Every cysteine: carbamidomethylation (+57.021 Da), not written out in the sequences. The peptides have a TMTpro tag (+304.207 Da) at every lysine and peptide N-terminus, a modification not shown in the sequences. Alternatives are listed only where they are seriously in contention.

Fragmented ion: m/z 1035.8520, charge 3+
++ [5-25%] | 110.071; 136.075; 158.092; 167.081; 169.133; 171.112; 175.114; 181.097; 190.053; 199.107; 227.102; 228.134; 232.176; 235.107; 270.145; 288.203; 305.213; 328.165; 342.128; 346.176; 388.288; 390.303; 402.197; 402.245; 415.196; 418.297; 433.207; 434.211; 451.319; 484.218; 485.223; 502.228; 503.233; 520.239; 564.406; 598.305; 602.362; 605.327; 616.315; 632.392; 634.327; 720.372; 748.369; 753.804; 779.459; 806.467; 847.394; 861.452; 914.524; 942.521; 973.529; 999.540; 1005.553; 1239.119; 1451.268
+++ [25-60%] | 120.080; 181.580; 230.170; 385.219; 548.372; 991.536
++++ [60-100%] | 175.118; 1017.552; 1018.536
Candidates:
1. IVDFYPEDTNALQTFSIPTMEVDR: very likely
Modified residues: only the fixed ones
Formula: C133[13C]7H214N30[15N]2O45S
Calculated monoisotopic mass: 3104.5337 Da
Precursor error: +0.1 ppm
Bond coverage: 6 of 23
Protein: Nuclear receptor 2C2-associated protein (Nr2c2ap, Q3TV70)
Measured neutral mass: 3104.534 Da
Residues whose order the peaks leave open: V2-D3, P6-I17, P18-D23
Peak annotations:
ion	m/z
y1	175.12
y7	847.39
b1	418.30
b3	632.39
b4	779.46
b5	942.52
y1-NH3	158.09
y7-H2O 2+	415.20
a1	390.30
a5	914.52
immonium F	120.08
immonium Y	136.08
intact tag	305.21

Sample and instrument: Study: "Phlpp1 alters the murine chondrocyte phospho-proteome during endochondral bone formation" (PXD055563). The biological material was derived from Mus musculus. Recorded for this sample: material: chondrocytes; extract: total protein (unenriched); fraction: 03. The digest was prepared with trypsin. Measured on Orbitrap Fusion Lumos.